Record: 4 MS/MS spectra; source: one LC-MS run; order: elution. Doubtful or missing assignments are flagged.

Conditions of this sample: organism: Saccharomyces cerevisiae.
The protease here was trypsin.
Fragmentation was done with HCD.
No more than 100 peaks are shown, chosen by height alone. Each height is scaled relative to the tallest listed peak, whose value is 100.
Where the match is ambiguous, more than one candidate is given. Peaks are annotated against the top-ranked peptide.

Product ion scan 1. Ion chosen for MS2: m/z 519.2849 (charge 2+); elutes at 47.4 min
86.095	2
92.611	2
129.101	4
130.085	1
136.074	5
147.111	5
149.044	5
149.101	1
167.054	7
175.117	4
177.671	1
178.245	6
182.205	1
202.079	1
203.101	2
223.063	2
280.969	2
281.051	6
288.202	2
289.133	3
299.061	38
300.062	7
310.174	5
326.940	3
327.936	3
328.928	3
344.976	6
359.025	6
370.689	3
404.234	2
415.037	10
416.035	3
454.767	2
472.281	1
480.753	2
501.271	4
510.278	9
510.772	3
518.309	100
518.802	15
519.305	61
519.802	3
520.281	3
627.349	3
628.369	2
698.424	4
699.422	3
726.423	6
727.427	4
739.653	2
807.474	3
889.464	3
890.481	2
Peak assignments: no assignments
Rank 1: none found

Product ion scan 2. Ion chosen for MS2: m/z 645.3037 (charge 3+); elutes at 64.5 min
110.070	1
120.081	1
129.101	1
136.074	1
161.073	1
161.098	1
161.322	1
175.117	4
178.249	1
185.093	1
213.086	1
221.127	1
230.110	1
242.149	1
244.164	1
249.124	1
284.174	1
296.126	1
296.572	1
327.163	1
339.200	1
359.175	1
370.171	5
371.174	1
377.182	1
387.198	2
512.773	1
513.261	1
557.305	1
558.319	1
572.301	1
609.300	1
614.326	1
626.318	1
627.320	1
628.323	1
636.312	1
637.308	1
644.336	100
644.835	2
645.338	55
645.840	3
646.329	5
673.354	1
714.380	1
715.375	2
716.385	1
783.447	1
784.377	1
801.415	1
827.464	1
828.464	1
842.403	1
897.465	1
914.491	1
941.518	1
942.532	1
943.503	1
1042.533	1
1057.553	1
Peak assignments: no assignments
Rank 1: no confident match

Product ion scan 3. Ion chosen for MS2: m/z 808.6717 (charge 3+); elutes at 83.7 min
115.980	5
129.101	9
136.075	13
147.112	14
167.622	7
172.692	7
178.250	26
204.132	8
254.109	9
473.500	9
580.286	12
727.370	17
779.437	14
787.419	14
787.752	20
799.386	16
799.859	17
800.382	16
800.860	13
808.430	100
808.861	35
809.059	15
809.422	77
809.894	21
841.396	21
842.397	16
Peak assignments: no assignments
Rank 1: no reliable match

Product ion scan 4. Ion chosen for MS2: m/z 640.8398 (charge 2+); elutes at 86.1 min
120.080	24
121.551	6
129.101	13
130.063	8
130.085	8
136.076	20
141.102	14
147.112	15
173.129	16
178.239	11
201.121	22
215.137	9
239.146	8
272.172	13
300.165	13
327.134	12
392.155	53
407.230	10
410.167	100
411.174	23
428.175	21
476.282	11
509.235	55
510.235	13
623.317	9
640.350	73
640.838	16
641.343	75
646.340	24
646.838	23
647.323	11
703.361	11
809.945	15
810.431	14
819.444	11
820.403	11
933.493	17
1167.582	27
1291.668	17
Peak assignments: 1167.582 -> y10; 120.080 -> immonium F; 201.121 -> b2; 933.493 -> y8; 640.838 -> p^2; 173.129 -> a2; 147.112 -> y1; 129.101 -> y1-H2O; 819.444 -> y7; 130.085 -> y1-NH3
Rank 1: ISFNTEISLEK
Match confidence: 0.90
Calculated mass: 1279.6660 Da
Bond coverage: 5 of 10
Order not fixed by the main ion series: T5-E10